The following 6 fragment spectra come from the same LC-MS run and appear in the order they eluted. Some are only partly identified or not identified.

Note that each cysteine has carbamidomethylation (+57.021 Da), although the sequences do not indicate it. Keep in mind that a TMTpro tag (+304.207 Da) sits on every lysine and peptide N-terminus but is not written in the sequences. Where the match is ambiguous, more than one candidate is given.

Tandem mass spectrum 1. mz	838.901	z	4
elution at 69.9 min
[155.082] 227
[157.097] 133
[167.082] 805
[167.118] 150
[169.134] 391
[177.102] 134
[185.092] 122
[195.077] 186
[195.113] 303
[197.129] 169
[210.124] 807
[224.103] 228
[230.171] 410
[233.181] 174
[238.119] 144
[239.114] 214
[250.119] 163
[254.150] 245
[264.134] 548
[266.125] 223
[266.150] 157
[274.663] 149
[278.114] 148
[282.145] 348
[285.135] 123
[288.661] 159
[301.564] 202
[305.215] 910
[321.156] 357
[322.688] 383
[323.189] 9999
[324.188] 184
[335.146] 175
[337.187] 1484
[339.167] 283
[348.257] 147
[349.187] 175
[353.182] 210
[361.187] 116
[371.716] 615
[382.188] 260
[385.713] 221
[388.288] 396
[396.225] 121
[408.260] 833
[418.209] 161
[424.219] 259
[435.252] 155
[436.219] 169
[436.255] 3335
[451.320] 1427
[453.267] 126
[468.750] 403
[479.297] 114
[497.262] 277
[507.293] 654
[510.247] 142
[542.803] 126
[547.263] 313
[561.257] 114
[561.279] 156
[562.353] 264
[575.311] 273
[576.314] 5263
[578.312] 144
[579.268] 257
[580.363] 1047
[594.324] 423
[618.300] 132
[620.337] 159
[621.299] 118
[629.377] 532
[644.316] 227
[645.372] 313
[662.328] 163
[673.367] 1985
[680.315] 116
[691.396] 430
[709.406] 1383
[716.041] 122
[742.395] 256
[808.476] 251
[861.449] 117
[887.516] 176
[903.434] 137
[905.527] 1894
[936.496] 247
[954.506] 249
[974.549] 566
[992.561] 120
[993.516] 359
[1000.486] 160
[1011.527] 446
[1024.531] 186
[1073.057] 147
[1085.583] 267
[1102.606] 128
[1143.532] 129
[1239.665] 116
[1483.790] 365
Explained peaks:
ion	m/z
y1 +K	451.320
y2 +E	580.363
y3 +E	709.406
y4 +V	808.476
y5 +P	905.527
y5(2+)	453.267
b1 +M	436.255
b2 +A	507.293
y2-18	562.353
y3-18	691.396
y4-17(2+)	396.225
y5-18	887.516
y6-98	974.549
y7-98	1102.606
y8-98	1239.665
y8-98(2+)	620.337
y10-98	1483.790
y10-98(2+)	742.395
y12-98(2+)	861.449
y16-98(2+)	1024.531
y17-98(2+)	1073.057
b3-98	576.314
b4-98	673.367
b7-98	954.506
b8-98	1011.527
a1	408.260
a2	479.297
internal-GP	155.082
internal-PS-28	157.097
internal-PS-18	167.082
internal-PP-28	167.118
internal-PV-28	169.134
internal-PS	185.092
internal-PP	195.113
internal-PV	197.129
internal-HT	239.114
internal-PPS-18	264.134
internal-HQ	266.125
internal-PPS	282.145
internal-FH	285.135
internal-PPSG	339.167
internal-PPSA	353.182
internal-PFH	382.188
internal-PPSAA	424.219
internal-PPPSG	436.219
internal-PFHQ	510.247
internal-PPSAAH	561.279
cleaved tag	305.215
Match: MAS(+79.97)PPPSGPPSAAHTPFHQS(+79.97)PVEEK isolated at M+1
Chance of being right: 95%
Mods: phosphorylation on S3 and phosphorylation on S20

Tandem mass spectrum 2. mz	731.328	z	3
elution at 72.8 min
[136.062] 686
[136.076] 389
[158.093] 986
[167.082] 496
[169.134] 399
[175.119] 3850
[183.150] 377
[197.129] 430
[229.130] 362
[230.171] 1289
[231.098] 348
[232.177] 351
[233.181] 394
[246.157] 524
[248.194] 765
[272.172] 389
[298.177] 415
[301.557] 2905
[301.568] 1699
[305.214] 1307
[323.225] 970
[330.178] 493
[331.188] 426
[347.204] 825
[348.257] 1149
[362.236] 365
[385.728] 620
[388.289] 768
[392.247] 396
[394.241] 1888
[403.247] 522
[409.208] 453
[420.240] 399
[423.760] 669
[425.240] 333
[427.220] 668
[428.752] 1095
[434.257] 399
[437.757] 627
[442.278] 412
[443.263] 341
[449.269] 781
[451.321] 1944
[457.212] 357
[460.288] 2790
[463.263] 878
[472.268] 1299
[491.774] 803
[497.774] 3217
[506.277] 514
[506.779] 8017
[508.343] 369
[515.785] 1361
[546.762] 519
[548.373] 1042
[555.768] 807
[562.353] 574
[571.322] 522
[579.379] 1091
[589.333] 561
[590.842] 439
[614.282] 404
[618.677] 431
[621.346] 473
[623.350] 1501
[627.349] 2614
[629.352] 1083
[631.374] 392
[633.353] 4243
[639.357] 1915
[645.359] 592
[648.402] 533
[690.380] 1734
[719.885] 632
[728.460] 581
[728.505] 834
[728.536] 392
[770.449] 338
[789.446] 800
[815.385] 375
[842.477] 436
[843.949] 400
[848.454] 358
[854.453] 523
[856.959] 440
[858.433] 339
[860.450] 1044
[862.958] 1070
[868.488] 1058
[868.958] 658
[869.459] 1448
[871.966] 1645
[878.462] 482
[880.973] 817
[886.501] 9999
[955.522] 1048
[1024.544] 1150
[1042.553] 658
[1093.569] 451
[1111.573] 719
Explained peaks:
ion	m/z
y1 +R	175.119
y2 +A	246.157
y3 +T	347.204
y4 +L	460.288
y5 +E	589.333
y6 +T	690.380
y7 +V	789.446
y8 +P	886.501
b1 +G	362.236
b2 +S	449.269
b3 +L	562.353
y1-17	158.093
y2-17	229.130
y3-17	330.178
y4-18	442.278
y4-17	443.263
y5-18	571.322
y8-18	868.488
y9-98	955.522
y10-98	1042.553
b4-98	631.374
b5-98(2+)	394.241
internal-PVT	298.177
internal-PVTE	427.220
cleaved tag	305.214
Match: GSLS(+79.97)RS(+79.97)SS(+79.97)PVTELTAR
Chance of being right: 40%
Lower-ranked matches: GSLS(+79.97)RSS(+79.97)S(+79.97)PVTELTAR, 35%; GSLSRS(+79.97)S(+79.97)S(+79.97)PVTELTAR, 20%

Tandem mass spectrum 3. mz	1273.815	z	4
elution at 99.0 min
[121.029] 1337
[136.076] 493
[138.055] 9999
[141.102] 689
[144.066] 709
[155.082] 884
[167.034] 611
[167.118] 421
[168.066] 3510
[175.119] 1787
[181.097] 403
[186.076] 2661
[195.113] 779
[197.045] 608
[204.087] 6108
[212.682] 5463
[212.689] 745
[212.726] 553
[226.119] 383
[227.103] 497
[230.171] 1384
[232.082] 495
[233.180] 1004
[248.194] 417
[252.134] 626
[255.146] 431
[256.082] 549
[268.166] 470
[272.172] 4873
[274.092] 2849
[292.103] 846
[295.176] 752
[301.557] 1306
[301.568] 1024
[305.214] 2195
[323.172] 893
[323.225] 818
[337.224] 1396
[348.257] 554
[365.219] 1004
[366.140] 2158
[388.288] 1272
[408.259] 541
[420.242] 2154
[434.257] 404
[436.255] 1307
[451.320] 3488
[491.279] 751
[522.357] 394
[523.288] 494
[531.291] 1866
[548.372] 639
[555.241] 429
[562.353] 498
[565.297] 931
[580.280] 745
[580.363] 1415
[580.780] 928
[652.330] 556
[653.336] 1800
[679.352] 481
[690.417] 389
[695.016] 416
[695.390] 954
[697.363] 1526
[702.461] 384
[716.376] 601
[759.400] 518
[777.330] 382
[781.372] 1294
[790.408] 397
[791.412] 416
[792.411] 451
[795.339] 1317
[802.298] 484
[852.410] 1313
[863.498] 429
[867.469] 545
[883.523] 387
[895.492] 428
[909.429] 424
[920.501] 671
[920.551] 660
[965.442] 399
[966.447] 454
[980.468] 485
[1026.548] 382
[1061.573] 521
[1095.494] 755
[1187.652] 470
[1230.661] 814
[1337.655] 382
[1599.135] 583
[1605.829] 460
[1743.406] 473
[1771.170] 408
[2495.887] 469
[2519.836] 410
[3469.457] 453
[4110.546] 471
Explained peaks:
ion	m/z
y1 +K	451.320
y2 +E	580.363
y3 +D	695.390
y9(2+)	863.498
b1 +M	436.255
b2 +E	565.297
b3 +S	652.330
b4 +E	781.372
b5 +A	852.410
b6 +G	909.429
b7 +A	980.468
b8 +D	1095.494
y2-18	562.353
y4-18	792.411
a1	408.259
cleaved tag	305.214
b3 iso1	653.336
Match: MESEAGADDS(+79.97)AEEGDLLDDDDNEDRGDDQLELKDDEK isolated at M+1
Chance of being right: 75%
Lower-ranked matches: MESEAGADDS(+79.97)AEEGDLLDDDDN(+0.98)EDRGDDQLELKDDEK, 15%

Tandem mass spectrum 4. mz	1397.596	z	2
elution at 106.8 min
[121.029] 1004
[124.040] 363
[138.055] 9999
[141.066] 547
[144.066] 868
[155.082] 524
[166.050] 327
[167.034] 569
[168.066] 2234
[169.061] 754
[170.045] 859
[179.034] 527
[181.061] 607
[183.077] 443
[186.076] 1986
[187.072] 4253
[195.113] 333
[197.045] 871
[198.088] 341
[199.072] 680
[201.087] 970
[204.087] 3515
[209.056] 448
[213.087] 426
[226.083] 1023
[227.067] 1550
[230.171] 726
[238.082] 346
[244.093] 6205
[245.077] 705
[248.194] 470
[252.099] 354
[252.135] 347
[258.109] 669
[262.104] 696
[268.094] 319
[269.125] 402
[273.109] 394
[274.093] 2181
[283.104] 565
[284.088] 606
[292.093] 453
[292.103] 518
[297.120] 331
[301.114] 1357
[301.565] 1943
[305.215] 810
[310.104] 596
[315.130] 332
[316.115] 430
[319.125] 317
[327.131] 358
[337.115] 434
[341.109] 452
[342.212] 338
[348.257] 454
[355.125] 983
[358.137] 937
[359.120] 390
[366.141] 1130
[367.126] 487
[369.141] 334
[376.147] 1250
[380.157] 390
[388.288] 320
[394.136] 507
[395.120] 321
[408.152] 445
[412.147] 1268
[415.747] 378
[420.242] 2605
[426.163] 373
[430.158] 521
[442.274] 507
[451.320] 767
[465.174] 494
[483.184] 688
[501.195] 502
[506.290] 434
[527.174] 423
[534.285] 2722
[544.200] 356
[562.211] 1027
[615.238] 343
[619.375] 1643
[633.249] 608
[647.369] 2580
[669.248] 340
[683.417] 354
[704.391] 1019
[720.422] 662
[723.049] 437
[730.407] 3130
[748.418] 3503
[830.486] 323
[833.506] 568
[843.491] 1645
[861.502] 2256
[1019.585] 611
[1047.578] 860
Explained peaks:
ion	m/z
y2 +EN	262.104
y3 +G	319.125
y4 +G	376.147
y6 +GE	562.211
y7 +A	633.249
b1 +D	420.242
b2 +N	534.285
b3 +L	647.369
b4 +T	748.418
b5 +L	861.502
b6 +W	1047.578
y2-18	244.093
y2-17	245.077
y3-18	301.114
y4-18	358.137
y4-17	359.120
y6-18	544.200
y7-18	615.238
b4-18	730.407
b5-18	843.491
a2	506.290
a3	619.375
a4	720.422
a5	833.506
a6	1019.585
internal-EAG	258.109
internal-AGEG	315.130
internal-DEA	316.115
internal-QGDE	430.158
cleaved tag	305.215
Match: DNLTLWTSDT(+79.97)QGDEAEAGEGGEN isolated at M+1
Chance of being right: 40%
Lower-ranked matches: DNLTLWT(+79.97)SDTQGDEAEAGEGGEN isolated at M+1, 35%; DNLTLWTS(+79.97)DTQGDEAEAGEGGEN isolated at M+1, 20%

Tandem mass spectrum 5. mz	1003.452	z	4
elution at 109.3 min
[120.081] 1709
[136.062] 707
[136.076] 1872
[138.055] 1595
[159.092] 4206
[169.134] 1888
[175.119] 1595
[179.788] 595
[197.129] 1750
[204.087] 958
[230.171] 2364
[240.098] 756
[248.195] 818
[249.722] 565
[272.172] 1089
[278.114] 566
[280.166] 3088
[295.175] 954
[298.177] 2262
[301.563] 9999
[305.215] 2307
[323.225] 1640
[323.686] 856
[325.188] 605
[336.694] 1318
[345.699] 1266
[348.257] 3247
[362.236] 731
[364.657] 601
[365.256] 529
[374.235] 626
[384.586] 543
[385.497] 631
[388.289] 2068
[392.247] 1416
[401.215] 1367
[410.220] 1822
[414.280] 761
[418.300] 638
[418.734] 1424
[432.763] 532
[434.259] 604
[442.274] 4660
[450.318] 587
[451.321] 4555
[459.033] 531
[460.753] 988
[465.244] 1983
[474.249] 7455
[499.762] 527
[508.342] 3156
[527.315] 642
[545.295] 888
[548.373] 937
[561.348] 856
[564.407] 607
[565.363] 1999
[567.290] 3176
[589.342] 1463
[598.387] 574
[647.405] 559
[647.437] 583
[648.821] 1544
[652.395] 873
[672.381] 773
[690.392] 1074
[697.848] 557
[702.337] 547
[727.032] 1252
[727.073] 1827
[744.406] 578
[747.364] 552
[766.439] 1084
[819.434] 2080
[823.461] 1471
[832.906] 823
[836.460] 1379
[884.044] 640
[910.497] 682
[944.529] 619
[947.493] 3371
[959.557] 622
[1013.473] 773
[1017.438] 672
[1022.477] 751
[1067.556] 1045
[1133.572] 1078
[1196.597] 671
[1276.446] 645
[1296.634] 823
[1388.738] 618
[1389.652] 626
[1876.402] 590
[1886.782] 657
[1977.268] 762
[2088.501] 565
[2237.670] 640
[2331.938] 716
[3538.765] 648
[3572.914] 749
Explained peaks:
ion	m/z
y1 +K	451.321
y2 +G	508.342
y3 +G	565.363
y4 +S	652.395
y6 +GG	766.439
y7 +G	823.461
y8 +S	910.497
b1 +H	442.274
b2 +F	589.342
b2(2+)	295.175
b3 +T	690.392
b3(2+)	345.699
b4 +E	819.434
b4(2+)	410.220
b5 +Q	947.493
b5(2+)	474.249
b6 +W	1133.572
b6(2+)	567.290
b7 +Y	1296.634
b7(2+)	648.821
b3-18	672.381
b3-18(2+)	336.694
b4-18(2+)	401.215
b5-18(2+)	465.244
a1	414.280
a2	561.348
internal-PV-28	169.134
internal-PV	197.129
internal-PVT-18	280.166
internal-PVT	298.177
F immonium	120.081
Y immonium	136.076
W immonium	159.092
cleaved tag	305.215
Match: HFTEQWYPVTLPTGS(+79.97)GGS(+79.97)GGM(+15.99)GSGGGGGSGGGSGGK isolated at M+1
Chance of being right: 10%
Lower-ranked matches: HFTEQWYPVTLPTGSGGS(+79.97)GGM(+15.99)GS(+79.97)GGGGGSGGGSGGK isolated at M+1, 10%; HFTEQWYPVTLPTGS(+79.97)GGSGGM(+15.99)GS(+79.97)GGGGGSGGGSGGK isolated at M+1, 10%; HFTEQWYPVTLPT(+79.97)GS(+79.97)GGSGGM(+15.99)GSGGGGGSGGGSGGK isolated at M+1, 10%

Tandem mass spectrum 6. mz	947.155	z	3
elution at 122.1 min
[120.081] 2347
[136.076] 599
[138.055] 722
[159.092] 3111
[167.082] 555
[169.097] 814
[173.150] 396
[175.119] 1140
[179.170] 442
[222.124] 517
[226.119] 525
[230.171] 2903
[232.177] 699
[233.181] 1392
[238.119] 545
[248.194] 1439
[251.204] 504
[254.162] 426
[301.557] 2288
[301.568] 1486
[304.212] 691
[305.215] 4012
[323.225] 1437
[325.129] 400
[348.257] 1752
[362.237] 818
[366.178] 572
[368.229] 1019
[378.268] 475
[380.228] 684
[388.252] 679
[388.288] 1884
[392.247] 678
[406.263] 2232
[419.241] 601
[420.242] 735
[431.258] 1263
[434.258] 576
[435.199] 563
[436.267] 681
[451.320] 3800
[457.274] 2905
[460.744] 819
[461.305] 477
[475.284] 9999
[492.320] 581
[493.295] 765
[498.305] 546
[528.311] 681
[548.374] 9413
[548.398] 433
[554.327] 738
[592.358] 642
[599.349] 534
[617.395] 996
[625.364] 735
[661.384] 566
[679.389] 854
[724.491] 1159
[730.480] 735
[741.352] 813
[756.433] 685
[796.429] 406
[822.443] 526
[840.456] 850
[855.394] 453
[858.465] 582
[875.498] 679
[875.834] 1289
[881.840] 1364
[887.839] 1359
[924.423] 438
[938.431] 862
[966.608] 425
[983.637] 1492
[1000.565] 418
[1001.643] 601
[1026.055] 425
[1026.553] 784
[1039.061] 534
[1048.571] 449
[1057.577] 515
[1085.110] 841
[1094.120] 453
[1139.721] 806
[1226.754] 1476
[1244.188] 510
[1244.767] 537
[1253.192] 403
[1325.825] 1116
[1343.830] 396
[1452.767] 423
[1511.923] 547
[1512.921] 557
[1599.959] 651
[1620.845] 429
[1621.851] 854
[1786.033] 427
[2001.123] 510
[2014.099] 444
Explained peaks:
ion	m/z
y1 +K	451.320
y2 +P	548.374
b1 +T	406.263
b4 +S(+79.97)PA	741.352
b6 +GG	855.394
y3-98	617.395
y4-98	730.480
y6-98	983.637
y6-98(2+)	492.320
y8-98	1139.721
y9-98	1226.754
y10-98	1325.825
y12-98	1511.923
y13-17(2+)	840.456
y17-98(2+)	1000.565
b2-98	475.284
b7-98	858.465
b7-18	938.431
a1	378.268
internal-PAG	226.119
W immonium	159.092
cleaved tag	305.215
y12-98 iso1	1512.921
Match: TS(+79.97)PAGGTWSSVVSGVPRLS(+79.97)PK isolated at M+1
Chance of being right: 95%
Mods: phosphorylation on S2 and phosphorylation on S19

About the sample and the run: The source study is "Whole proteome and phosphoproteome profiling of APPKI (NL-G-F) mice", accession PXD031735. The sample comes from Mus musculus. Sample conditions: material: brain. The peptides result from digestion with trypsin. Data were collected with HCD fragmentation on Q Exactive HF.